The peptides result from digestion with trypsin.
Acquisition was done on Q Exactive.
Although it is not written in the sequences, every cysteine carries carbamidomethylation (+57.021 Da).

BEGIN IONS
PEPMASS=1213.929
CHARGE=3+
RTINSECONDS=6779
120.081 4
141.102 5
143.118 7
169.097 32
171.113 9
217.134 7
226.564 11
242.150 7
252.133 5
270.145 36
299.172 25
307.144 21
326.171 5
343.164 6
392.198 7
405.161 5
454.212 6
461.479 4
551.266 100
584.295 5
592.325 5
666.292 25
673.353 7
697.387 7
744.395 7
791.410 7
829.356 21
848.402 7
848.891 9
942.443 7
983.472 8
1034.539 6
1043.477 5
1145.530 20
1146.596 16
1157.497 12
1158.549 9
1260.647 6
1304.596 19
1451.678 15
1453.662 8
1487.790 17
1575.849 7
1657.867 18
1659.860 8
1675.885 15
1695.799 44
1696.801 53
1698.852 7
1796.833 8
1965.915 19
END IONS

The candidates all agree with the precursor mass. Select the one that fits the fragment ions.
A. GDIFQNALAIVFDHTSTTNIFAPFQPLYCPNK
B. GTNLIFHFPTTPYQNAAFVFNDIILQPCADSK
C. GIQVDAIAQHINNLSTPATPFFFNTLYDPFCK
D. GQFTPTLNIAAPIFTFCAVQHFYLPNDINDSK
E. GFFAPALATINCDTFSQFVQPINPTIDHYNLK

(C)

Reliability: 90%
Annotation: 120.08 -> imm. F, 141.10 -> int. PA-CO, 143.12 -> a2+, 169.10 -> int. PA, 171.11 -> b2+, 242.15 -> int. IQ, 252.13 -> int. TPA-H2O, 270.15 -> int. TPA, 299.17 -> b3+, 307.14 -> y2+, 343.16 -> int. QVD, 392.20 -> int. PFF, 405.16 -> int. PFC, 454.21 -> y3+, 551.27 -> y4+, 584.30 -> b6+, 666.29 -> y5+, 697.39 -> b7+, 744.40 -> b14++, 829.36 -> y6+, 848.40 -> y13++, 942.44 -> y7+, 1043.48 -> y8+, 1260.65 -> b12+, 1304.60 -> y10+, 1451.68 -> y11+, 1487.79 -> b14+, 1657.87 -> b16-H2O+, 1675.89 -> b16+, 1695.80 -> y13+, 1696.80 -> y13+ iso1, 1796.83 -> y14+